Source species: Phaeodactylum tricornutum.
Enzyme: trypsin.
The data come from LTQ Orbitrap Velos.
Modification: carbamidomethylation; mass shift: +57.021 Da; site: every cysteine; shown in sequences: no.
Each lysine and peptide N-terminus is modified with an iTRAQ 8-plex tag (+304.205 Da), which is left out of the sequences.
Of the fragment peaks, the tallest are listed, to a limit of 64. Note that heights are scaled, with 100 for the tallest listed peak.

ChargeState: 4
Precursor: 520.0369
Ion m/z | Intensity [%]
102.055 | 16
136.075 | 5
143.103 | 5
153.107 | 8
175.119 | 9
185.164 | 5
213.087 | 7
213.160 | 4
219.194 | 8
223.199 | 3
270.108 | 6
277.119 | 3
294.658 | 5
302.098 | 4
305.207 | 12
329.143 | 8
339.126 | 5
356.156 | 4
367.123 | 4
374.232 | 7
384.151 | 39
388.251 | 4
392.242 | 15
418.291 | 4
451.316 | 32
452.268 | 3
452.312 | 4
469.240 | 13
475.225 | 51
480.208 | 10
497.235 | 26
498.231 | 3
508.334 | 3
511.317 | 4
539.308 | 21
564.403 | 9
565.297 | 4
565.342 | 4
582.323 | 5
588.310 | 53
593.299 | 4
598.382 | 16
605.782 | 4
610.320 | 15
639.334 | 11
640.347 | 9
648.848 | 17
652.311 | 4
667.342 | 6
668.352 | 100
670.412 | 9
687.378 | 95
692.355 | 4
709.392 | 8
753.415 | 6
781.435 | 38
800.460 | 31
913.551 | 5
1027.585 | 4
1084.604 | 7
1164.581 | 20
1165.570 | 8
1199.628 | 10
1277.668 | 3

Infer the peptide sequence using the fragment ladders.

Converting the precursor at m/z 520.0369 (4+) to neutral mass gives 2076.118 Da.

In the y series, reading runs from the C-terminus and begins at water plus a proton (19.018):
y1 175.119: +156.101 = R
y? 475.225: +300.106 = a gap that could be H + Y, or N + W
y? 588.310: +113.085 = L/I
y? 687.378: +99.068 = V
y? 800.460: +113.082 = L/I
y? 913.551: +113.091 = L/I
y? 1027.585: +114.034 = N
y? 1084.604: +57.019 = G
y? 1199.628: +115.024 = D
Last y ion to whole peptide (MH+): 877.50 = a stretch that the mass alone does not identify

b series, read from the N-terminus, starting from a proton (1.007):
b1 392.242: +391.235 = S with the terminal +304.21
b2 539.308: +147.066 = F
b3 668.352: +129.044 = E
b4 781.435: +113.083 = L/I
b? 1164.581: +383.146 = a stretch that the mass alone does not identify
b? 1277.668: +113.087 = L/I

Across the two ladders, b 781.435 to the complement of y 1199.628: 97.07 = P

Partial sequence: SFELPDGNLLVL[gap 300.106]R. L is written for L/I.

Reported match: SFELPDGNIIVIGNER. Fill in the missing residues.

The gap of 300.106 is GNE, calculated 300.107.
The peptide's calculated mass is 2076.116 Da.

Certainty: firm, 99%
Assigned peaks:
668.352	b3
687.378	y6
588.310	y5
475.225	y4
384.151	internal PDGN
781.435	b4
800.460	y7
497.235	internal PDGNI
539.308	b2
1164.581	b8
648.848	y12^2+
102.055	imm E
610.320	internal PDGNII
392.242	b1
1199.628	y11
175.119	y1
1084.604	y10
213.087	internal PD
270.108	internal PDG
185.164	internal IV-CO
913.551	y8
294.658	y5^2+
213.160	internal IV
511.317	a2
1027.585	y9
277.119	internal FE
1277.668	b9